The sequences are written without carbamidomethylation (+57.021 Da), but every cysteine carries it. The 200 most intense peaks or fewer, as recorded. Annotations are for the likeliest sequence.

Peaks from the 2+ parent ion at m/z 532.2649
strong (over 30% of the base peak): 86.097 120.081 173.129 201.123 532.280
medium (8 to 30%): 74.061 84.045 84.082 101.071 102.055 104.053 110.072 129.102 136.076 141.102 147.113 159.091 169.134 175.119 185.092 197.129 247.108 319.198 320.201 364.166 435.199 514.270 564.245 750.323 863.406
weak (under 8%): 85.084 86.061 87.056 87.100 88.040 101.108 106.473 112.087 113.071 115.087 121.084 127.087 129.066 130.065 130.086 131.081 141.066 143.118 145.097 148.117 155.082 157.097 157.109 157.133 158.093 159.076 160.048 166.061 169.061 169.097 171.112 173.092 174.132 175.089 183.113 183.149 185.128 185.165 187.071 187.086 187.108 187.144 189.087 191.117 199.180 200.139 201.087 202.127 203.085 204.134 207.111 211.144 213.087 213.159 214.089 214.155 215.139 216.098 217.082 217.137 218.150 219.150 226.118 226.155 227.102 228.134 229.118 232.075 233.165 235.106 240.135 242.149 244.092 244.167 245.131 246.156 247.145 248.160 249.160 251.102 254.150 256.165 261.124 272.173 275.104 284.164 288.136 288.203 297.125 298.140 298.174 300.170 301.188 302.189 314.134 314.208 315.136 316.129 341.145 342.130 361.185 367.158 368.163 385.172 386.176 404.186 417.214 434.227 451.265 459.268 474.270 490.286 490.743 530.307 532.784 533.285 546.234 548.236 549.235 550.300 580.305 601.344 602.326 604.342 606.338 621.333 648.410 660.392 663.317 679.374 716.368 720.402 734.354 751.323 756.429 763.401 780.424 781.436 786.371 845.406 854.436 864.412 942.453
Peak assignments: y_1 +K at 147.113, y_2 +G at 204.134, y_3 +C at 364.166, y_4 +A at 435.199, y_5 +E at 564.245, y_6 +W at 750.323, y_7 +L at 863.406, b_2 +SL at 201.123, b_3 +L at 314.208, y_1-H2O at 129.102, y_1-NH3 at 130.086, y_2-NH3 at 187.108, y_5-H2O at 546.234, b_2-H2O at 183.113, a_2 at 173.129, imm(E-H2O) at 84.045, imm(K-NH3) at 84.082, imm(L/I) at 86.097, imm(K) at 101.108, imm(E) at 102.055, imm(W) at 159.091, imm(K-NH3) isotope at 85.084, imm(L/I) isotope at 87.100, y_1 isotope at 148.117, a_2 isotope at 174.132, b_2 isotope at 202.127, y_6 isotope at 751.323, y_7 isotope at 864.412
ID: SLLWEACGK 99%
Formula: C47H74N12O14S; Calculated mass: 1062.5168 Da; Backbone bonds with an ion: 7 of 8; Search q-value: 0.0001; Protein: Arginine N-succinyltransferase (MXAN_6454, Q1CYE6); Residues: 175-183; Taxon: Myxococcus xanthus; Measured neutral mass: 1062.515 Da; Residues the ladder does not order: S1-L2

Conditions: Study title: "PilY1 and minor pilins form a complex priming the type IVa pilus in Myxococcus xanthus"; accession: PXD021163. This sample is of Myxococcus xanthus DK 1622 origin. The sample: strain: DK1622 derivative. The sample was digested using trypsin. Acquisition instrument: Q Exactive.